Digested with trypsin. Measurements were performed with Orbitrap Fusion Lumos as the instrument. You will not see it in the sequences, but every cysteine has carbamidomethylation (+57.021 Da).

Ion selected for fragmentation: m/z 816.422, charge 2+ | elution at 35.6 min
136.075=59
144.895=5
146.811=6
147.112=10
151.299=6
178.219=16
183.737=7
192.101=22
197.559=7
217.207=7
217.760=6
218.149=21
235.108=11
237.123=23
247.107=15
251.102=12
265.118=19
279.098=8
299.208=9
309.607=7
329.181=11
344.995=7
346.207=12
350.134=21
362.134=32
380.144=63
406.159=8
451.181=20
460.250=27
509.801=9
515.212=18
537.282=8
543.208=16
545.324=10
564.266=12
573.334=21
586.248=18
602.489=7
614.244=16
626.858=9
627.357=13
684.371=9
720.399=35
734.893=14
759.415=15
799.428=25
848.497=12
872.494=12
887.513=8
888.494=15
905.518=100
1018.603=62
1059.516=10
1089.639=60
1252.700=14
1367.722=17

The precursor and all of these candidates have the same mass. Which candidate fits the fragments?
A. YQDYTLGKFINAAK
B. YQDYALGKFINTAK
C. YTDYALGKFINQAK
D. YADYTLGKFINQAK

YTDYALGKFINQAK, choice C. Matches (b and y ions) = 4 for A, 3 for B, 22 for C and 15 for D.

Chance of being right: 0.99
Identified fragments: 147.11 y1; 218.15 y2; 346.21 y3; 460.25 y4; 573.33 y5; 720.40 y6; 848.50 y7; 905.52 y8; 1018.60 y9; 509.80 y9(2+); 1089.64 y10; 545.32 y10(2+); 1252.70 y11; 626.86 y11(2+); 1367.72 y12; 684.37 y12(2+); 734.89 y13(2+); 265.12 b2; 380.14 b3; 543.21 b4; 614.24 b5; 1059.52 b9; 329.18 y3-NH3; 888.49 y8-NH3; 247.11 b2-H2O; 362.13 b3-H2O; 237.12 a2; 515.21 a4; 586.25 a5; 235.11 int. YA; 251.10 int. DY-CO; 279.10 int. DY; 299.21 int. LGK; 350.13 int. DYA; 451.18 int. TDYA; 136.08 imm(Y); 627.36 y11(2+)+i